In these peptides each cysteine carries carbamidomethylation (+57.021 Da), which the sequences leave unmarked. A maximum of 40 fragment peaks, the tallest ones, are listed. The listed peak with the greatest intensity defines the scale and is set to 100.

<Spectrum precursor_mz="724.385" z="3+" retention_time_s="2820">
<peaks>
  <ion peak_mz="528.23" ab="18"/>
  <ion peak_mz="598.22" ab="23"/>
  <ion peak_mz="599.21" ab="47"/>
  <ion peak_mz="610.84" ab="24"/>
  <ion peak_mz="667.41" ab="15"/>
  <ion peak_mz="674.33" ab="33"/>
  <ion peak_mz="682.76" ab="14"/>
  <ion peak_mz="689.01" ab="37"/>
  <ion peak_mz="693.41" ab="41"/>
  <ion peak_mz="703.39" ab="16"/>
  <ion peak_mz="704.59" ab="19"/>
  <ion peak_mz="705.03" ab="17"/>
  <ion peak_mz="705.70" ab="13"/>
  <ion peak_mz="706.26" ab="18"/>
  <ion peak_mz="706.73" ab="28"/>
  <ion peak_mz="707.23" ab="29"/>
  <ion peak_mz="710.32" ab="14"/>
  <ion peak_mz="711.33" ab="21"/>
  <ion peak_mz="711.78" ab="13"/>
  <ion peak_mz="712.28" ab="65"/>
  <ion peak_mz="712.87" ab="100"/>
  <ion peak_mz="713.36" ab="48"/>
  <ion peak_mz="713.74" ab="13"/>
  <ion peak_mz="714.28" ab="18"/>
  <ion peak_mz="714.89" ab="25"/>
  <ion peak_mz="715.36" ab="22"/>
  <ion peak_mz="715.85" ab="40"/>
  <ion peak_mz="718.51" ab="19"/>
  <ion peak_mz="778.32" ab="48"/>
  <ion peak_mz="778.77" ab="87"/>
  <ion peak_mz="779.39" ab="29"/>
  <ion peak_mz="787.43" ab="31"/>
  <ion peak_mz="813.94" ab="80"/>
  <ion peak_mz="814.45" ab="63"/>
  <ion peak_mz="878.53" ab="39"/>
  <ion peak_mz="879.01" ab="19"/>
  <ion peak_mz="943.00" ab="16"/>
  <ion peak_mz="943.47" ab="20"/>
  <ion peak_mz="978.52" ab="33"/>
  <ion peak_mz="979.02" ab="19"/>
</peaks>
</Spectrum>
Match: QSAEEAIGNLNGTVIGKNTVR
Assignment confidence: 90%
Formula: C90H155N29O33; Theoretical neutral mass: 2170.1342 Da; Backbone bonds with an ion: 7 of 20; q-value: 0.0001; Observed mass: 2170.133 Da; Order not shown by the fragments: Q1-S2, I7-V14, G16-R21
Assignments: 528.23 -> b5-NH3 | 598.22 -> b6-H2O | 674.33 -> y6 | 711.33 -> b7-H2O | 718.51 -> precursor-H2O+++ | 778.77 -> y15++ | 787.43 -> y7 | 813.94 -> y16++ | 878.53 -> y17++ | 943.47 -> y18++ | 978.52 -> y19++

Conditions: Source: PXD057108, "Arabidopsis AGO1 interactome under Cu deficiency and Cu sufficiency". The material is from Arabidopsis thaliana. The sample: strain: Col-0; material: seedlings; time: 12 days growth; extract: Strep-Tactin affinity purification of TST-AGO1 complexes. Proteins were proteolysed with trypsin. These are CID spectra acquired on Orbitrap Fusion. The fragment scans are low resolution (about ±0.5 m/z).